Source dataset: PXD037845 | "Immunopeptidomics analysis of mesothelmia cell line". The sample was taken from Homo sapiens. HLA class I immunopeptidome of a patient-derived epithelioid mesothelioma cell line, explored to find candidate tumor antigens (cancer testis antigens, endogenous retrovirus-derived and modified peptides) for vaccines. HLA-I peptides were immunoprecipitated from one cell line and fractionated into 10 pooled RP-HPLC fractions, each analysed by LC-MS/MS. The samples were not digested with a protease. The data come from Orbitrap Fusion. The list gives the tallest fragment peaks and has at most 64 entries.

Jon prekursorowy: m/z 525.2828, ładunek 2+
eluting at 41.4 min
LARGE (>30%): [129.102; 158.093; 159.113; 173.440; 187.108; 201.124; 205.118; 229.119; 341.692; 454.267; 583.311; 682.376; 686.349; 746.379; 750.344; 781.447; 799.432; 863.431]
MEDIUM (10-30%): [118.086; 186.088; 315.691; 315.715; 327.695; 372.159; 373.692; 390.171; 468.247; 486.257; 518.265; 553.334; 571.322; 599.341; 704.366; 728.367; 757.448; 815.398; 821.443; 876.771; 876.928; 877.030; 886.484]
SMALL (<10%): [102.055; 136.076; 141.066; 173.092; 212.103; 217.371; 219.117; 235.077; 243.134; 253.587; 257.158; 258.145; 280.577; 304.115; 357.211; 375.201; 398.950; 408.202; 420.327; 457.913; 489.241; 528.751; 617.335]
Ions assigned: y1 +V (118.086) | y2 +S (205.118) | y7 (821.443) | b2 +VE (229.119) | b3 +K (357.211) | b4 +E (486.257) | b5 +L (599.341) | b6 +M(ox) (746.379) | b6++ (373.692) | y2-H2O (187.108) | y7-CH4SO (757.448) | y8-CH4SO (886.484) | b4-H2O (468.247) | b6-CH4SO (682.376) | b6-H2O (728.367) | b7-CH4SO (781.447) | a2 (201.124) | int(ELM(ox)-H2O) (372.159) | int(ELM(ox)) (390.171) | int(ELM(ox)V) (489.241) | int(KELM(ox)) (518.265) | imm(E) (102.055)
Match: VEKELM(ox)VSV - confident
Formula: C45H80N10O16S
Monoisotopic mass: 1048.5474 Da
Precursor error: +3.4 ppm
Intensity explained: 40%
From protein: Dystonin (DST, Q03001)
Organism: Homo sapiens
Order taken from the database: V1-E2